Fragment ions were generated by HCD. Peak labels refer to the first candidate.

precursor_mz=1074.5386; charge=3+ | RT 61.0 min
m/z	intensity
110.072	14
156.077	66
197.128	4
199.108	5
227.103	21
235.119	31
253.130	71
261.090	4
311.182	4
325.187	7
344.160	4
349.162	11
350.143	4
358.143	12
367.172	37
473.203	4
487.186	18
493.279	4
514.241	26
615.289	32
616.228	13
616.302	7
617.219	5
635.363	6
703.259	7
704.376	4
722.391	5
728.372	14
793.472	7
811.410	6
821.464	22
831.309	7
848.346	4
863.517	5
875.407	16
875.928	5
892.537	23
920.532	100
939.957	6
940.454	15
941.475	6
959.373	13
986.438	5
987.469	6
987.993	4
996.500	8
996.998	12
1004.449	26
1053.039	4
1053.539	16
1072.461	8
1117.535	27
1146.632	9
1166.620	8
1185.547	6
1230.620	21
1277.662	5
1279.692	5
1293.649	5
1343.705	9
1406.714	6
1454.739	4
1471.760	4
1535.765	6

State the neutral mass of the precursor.
3220.594 Da [(m/z − 1.00728) × 3].

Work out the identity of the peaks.
| m/z | ion |
|---|---|
| 156.077 | y1 +H |
| 253.130 | y2 +P |
| 367.172 | y3 +N |
| 514.241 | y4 +F |
| 615.289 | y5 +T |
| 728.372 | y6 +L |
| 875.407 | y7 +M(ox) |
| 1004.449 | y8 +E |
| 1117.535 | y9 +L |
| 1230.620 | y10 +L |
| 1343.705 | y11 +L |
| 1471.760 | y12 +Q |
| 311.182 | b3 +GPR |
| 635.363 | b6 +PVQ |
| 722.391 | b7 +S |
| 821.464 | b8 +V |
| 920.532 | b9 +V |
| 1146.632 | b11 +PE |
| 1277.662 | b12 +M |
| 1406.714 | b13 +E |
| 1535.765 | b14 +E |
| 875.928 | b17(2+) +SGA |
| 939.957 | b18(2+) +Q |
| 996.500 | b19(2+) +L |
| 1053.039 | b20(2+) +L |
| 235.119 | y2-H2O |
| 349.162 | y3-H2O |
| 350.143 | y3-NH3 |
| 811.410 | y7-CH4SO |
| 940.454 | y8-CH4SO |
| 986.438 | y8-H2O |
| 1053.539 | y9-CH4SO |
| 1166.620 | y10-CH4SO |
| 1454.739 | y12-NH3 |
| 987.993 | b19-NH3(2+) |
| 793.472 | a8 |
| 892.537 | a9 |
| 197.128 | internal-PV |
| 199.108 | internal-PE-CO |
| 227.103 | internal-PE |
| 261.090 | internal-EM |
| 325.187 | internal-PVQ |
| 358.143 | internal-PEM |
| 487.186 | internal-PEME |
| 616.228 | internal-PEMEE |
| 703.259 | internal-PEMEES |
| 110.072 | immonium H |
| 996.998 | b19(2+)+i |

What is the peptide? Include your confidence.
1) GPRPVQSVVPEMEESGAQLLLEM(ox)LTFNPH - 99%